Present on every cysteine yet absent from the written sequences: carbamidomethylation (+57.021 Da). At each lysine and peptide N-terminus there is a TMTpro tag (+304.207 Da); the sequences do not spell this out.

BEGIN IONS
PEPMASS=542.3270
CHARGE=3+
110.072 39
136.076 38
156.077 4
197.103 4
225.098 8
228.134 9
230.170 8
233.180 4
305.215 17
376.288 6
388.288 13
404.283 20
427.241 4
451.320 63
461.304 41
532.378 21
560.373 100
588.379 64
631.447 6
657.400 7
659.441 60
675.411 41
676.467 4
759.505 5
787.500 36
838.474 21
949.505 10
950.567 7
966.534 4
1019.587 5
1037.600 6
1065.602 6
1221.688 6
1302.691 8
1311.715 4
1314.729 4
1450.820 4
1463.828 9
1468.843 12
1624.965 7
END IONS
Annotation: 451.320: y1 +K, 588.379: y2 +H, 675.411: y3 +S, 838.474: y4 +Y, 966.534: y5 +Q, 1065.602: y6 +V, 1221.688: y8 +GV, 404.283: b1 +V, 461.304: b2 +G, 560.373: b3 +V, 659.441: b4 +V, 787.500: b5 +Q, 950.567: b6 +Y, 1037.600: b7 +S, 657.400: y3-18, 949.505: y5-17, 1019.587: b7-18, 376.288: a1, 532.378: a3, 631.447: a4, 759.505: a5, 1624.965: p, 197.103: SH-28 internal, 225.098: SH internal, 228.134: VQ internal, 110.072: Imm-H, 136.076: Imm-Y, 305.215: whole tag
Call: VGVVQYSHK
ID confidence: 99%
Runners-up: none close
PTMs: only the fixed ones; Molecular formula: C62[13C]14H123N15[15N]4O19; Theoretical neutral mass: 1623.9594 Da; Source protein: Collagen alpha-2(VI) chain (COL6A2, A0A9F2RAC5); Protein's organism: Python bivittatus; Observed mass: 1623.959 Da

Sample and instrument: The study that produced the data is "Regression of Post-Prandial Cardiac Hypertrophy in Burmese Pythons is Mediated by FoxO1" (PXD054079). The origin of the sample is Python bivittatus. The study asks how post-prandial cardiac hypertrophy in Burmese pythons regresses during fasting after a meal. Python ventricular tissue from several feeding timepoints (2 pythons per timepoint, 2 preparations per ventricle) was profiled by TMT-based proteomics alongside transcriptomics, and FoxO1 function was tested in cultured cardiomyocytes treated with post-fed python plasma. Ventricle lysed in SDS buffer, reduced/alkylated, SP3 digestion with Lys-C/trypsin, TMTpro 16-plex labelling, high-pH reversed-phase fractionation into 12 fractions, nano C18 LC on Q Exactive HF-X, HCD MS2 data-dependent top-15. Proteins were proteolysed with trypsin. The spectra were recorded on Q Exactive HF-X. Fragment m/z values are singly charged equivalents where a charge could be assigned, and as recorded otherwise.